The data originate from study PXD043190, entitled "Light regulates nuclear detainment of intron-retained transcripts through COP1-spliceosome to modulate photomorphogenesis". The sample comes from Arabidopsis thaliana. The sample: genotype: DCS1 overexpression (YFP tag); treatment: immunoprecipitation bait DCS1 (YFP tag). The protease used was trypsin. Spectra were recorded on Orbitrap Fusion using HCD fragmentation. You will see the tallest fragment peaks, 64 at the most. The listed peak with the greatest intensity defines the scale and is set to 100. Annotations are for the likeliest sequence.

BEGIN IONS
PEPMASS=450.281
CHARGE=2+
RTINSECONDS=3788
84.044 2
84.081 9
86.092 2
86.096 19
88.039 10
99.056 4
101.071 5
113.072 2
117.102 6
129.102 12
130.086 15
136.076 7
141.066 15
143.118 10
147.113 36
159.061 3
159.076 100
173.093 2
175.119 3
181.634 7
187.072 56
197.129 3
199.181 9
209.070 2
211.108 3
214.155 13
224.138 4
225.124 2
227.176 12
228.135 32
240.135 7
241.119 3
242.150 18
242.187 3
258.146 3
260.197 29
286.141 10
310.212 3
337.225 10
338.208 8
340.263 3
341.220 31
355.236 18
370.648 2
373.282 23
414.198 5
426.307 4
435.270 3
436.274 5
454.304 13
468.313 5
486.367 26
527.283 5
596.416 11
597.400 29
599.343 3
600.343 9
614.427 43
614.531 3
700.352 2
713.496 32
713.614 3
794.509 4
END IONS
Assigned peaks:
y1 +K	147.113
y2 +I	260.197
y3 +I	373.282
y4 +I	486.367
y5 +Q	614.427
y6 +V	713.496
b2 +DA	187.072
b3 +V	286.141
b4 +Q	414.198
b5 +I	527.283
y1-H2O	129.102
y1-NH3	130.086
y2-H2O	242.187
y5-NH3	597.400
a1	88.039
a2	159.076
a3	258.146
int(II-CO)	199.181
int(QI-CO)	214.155
int(II)	227.176
int(VQ)	228.135
int(QI)	242.150
int(III)	340.263
int(VQI)	341.220
int(QII)	355.236
int(VQII)	454.304
imm Q-NH3	84.044
imm K-NH3	84.081
imm L/I	86.096
imm Q	101.071
Candidate peptides:
- DAVQIIIK	99%
PTMs: none | Calculated mass: 898.5488 Da | Bond coverage: 6 of 7 | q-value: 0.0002 | Residues the ladder does not order: D1-A2